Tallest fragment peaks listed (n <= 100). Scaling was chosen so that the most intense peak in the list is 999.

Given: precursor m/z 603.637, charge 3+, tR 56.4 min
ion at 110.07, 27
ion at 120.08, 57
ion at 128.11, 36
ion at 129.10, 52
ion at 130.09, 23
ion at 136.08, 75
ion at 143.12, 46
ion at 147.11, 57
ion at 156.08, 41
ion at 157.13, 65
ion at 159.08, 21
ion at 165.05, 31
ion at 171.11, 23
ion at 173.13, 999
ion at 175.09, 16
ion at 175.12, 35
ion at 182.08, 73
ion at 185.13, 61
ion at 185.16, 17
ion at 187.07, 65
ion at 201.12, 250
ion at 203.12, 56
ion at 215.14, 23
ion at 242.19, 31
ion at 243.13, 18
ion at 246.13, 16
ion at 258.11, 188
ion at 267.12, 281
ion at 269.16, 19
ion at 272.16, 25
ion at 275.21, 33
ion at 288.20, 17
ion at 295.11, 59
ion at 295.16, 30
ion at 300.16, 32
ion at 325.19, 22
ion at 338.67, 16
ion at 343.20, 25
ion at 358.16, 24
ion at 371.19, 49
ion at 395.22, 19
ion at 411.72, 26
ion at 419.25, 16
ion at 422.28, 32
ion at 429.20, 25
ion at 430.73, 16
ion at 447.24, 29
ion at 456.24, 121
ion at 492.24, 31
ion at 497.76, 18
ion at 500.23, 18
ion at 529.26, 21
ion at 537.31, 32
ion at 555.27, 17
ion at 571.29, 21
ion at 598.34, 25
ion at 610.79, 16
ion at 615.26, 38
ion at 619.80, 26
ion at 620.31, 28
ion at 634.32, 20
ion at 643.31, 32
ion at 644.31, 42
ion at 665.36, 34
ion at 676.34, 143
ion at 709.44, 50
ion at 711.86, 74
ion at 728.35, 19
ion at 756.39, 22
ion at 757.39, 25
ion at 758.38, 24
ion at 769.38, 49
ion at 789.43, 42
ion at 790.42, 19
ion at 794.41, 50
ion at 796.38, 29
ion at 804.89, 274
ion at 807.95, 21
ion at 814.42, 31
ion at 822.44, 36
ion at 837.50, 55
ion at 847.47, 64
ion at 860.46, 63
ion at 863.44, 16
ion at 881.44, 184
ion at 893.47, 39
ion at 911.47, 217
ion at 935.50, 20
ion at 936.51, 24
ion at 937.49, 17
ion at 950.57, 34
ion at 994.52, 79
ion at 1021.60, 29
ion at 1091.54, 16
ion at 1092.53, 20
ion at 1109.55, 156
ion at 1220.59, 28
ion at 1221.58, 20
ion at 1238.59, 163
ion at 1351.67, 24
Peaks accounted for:
- y1 +K, 147.11
- y2 +K, 275.21
- y3 +F, 422.28
- y4 +D, 537.31
- y5 +Q, 665.36
- y6 +E, 794.41
- y7 +S, 881.44
- y8 +L, 994.52
- y8++, 497.76
- y9 +D, 1109.55
- y9++, 555.27
- y10 +E, 1238.59
- y10++, 619.80
- y11 +L, 1351.67
- y11++, 676.34
- y12++ +A, 711.86
- y14++ +AD, 804.89
- b2 +SI, 201.12
- b3 +A, 272.16
- y1-H2O, 129.10
- y1-NH3, 130.09
- y9-H2O, 1091.54
- y10-H2O, 1220.59
- y10-NH3, 1221.58
- y10-H2O++, 610.79
- y14-NH3++, 796.38
- a2, 173.13
- int IA-CO, 157.13
- int AD-CO, 159.08
- int IA, 185.13
- int AD, 187.07
- int LE-CO, 215.14
- int LE, 243.13
- int EQ, 258.11
- int IAD, 300.16
- int LED, 358.16
- int IADA, 371.19
- int DALE, 429.20
- Imm-F, 120.08
- y9-H2O isotope, 1092.53
Peptide matches:
1) SIADALEDLSEQDFKK	0.99
Molecular formula: C78H125N19O30; Calculated mass: 1807.8840 Da; Share of listed intensity explained: 59%; Cleavages seen: 14 of 15; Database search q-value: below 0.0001; Order not shown by the fragments: S1-I2

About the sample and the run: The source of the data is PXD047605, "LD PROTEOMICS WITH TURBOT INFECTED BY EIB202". Sample from Scophthalmus maximus. Experimental condition: material: liver lipid droplets; time: 48 hours post-injection; treatment: PBS injection (control). Protein cleavage by trypsin. How were the spectra acquired? On Q Exactive HF, using HCD.